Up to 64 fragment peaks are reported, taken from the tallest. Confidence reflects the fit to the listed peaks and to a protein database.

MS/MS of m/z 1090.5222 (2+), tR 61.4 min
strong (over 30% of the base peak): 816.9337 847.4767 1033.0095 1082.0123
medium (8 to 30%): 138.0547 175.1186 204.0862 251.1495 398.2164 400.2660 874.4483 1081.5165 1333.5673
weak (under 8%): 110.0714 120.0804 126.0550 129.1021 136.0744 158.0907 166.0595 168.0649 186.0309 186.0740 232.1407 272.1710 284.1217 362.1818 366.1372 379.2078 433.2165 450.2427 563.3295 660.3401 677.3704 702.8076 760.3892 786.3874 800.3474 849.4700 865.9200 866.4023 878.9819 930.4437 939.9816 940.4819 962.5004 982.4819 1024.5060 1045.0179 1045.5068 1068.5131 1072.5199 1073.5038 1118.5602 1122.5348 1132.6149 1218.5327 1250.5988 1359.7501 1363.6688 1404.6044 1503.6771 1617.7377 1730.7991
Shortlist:
- DTSEDLRLQC(cam)DAVNLAFGR - 99%
Formula: C90H146N28O33S
Calculated monoisotopic mass: 2179.0328 Da
Precursor mass error: -1.3 ppm
Matched intensity: 72%
Cleavages seen: 17 of 18
From protein: Tektin-4 (TEKT4, Q8WW24)
Observed mass: 2179.030 Da
Order taken from the database: S3-E4
Peak annotations:
- 816.9337: y(14)^2+
- 1033.0095: y(18)^2+
- 847.4767: y(8)
- 1082.0123: precursor-NH3^2+
- 1333.5673: b(11)
- 1081.5165: precursor-H2O^2+
- 175.1186: y(1)
- 874.4483: y(15)^2+
- 1363.6688: y(12)
- 379.2078: y(3)
- 1250.5988: y(11)
- 362.1818: y(3)-NH3
- 1122.5348: y(10)
- 450.2427: y(4)
- 677.3704: y(6)
- 232.1407: y(2)
- 702.8076: b(12)^2+
- 120.0804: F immonium
- 1218.5327: b(10)
- 1503.6771: b(13)
- 962.5004: y(9)
- 1404.6044: b(12)
- 982.4819: y(17)^2+
- 1617.7377: b(14)
- 930.4437: b(8)
- 760.3892: y(13)^2+
- 563.3295: y(5)
- 1730.7991: b(15)
- 433.2165: y(4)-NH3
- 1024.5060: y(18)-NH3^2+
- 660.3401: y(6)-NH3
- 158.0907: y(1)-NH3
- 800.3474: b(7)-NH3

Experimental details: The sample was taken from Homo sapiens. Sample details: material: ejaculated spermatozoa. The protease used was trypsin. How were the ions fragmented? By HCD.